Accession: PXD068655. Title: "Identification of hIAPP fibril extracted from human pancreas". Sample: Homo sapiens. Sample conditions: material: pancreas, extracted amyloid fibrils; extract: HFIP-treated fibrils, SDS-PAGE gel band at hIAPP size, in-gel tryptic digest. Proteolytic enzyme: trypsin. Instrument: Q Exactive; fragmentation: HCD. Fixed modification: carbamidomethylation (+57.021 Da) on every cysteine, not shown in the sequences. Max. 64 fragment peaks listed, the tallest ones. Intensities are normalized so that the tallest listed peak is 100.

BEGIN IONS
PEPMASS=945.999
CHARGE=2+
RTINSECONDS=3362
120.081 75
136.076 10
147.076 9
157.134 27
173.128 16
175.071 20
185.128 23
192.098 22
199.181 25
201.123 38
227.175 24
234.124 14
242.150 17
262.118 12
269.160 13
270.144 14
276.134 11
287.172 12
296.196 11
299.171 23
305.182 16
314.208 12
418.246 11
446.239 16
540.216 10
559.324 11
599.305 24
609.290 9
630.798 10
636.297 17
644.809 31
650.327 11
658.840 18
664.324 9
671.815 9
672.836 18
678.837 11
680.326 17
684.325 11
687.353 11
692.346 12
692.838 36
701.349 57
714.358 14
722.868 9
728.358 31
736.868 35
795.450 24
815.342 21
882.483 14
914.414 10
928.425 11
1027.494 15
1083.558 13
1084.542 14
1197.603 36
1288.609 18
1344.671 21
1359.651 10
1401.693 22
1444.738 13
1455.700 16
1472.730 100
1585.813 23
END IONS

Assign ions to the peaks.
185.128 b2 +LA, 299.171 b3 +N, 446.239 b4 +F, 559.324 b5 +L, 795.450 b7 +VH, 882.483 b8 +S, 1083.558 b10 +SN, 1197.603 b11 +N, 599.305 b11^2, 1344.671 b12 +F, 672.836 b12^2, 1401.693 b13 +G, 701.349 b13^2, 1472.730 b14 +A, 736.868 b14^2, 1585.813 b15 +I, 175.071 y2-H2O, 664.324 b12-NH3^2, 692.346 b13-H2O^2, 692.838 b13-NH3^2, 1455.700 b14-NH3, 728.358 b14-NH3^2, 157.134 a2, 418.246 a4, 1444.738 a14, 173.128 internal-LS-CO, 199.181 internal-IL-CO, 201.123 internal-LS, 227.175 internal-IL, 234.124 internal-NF-CO, 242.150 internal-GAI, 262.118 internal-NF, 276.134 internal-FGA, 296.196 internal-ILS-H2O, 314.208 internal-ILS, 120.081 imm. F

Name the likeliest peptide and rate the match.
LANFLVHSSNNFGAILSS
Est. probability: 90%